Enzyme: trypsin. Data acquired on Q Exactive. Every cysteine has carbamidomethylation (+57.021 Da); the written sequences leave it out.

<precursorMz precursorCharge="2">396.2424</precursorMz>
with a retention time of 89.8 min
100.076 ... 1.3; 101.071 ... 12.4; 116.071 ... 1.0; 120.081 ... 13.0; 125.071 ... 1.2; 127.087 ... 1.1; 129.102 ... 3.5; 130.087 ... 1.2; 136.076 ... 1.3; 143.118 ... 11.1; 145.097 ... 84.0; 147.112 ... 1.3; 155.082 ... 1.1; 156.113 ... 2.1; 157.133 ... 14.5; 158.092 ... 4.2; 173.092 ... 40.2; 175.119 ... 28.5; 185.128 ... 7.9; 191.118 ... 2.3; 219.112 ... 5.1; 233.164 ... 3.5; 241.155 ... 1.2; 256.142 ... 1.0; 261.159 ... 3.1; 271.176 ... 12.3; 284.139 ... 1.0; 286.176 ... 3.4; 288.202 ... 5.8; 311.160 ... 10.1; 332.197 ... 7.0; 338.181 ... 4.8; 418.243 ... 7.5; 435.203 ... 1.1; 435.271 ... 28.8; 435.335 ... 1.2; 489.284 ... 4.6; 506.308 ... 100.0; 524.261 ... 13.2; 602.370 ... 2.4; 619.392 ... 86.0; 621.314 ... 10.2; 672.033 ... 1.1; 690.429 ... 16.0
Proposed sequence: TAIAFLR
Confidence: 99%
Alternatives: none close
Calculated monoisotopic mass: 790.4701 Da
Mass error: +0.2 ppm
Backbone bonds with an ion: 6 of 6
Neutral mass: 790.470 Da
Residues the ladder does not order: none
Peaks accounted for:
m/z 120.081: imm(F)
m/z 145.097: a2
m/z 155.082: b2-18
m/z 157.133: AI-28 internal
m/z 158.092: y1-17
m/z 173.092: b2
m/z 175.119: y1
m/z 185.128: AI internal
m/z 191.118: AF-28 internal
m/z 219.112: AF internal
m/z 233.164: FL-28 internal
m/z 261.159: FL internal
m/z 271.176: y2-17
m/z 286.176: b3
m/z 288.202: y2
m/z 332.197: IAF internal
m/z 418.243: y3-17
m/z 435.271: y3
m/z 489.284: y4-17
m/z 506.308: y4
m/z 602.370: y5-17
m/z 619.392: y5
m/z 690.429: y6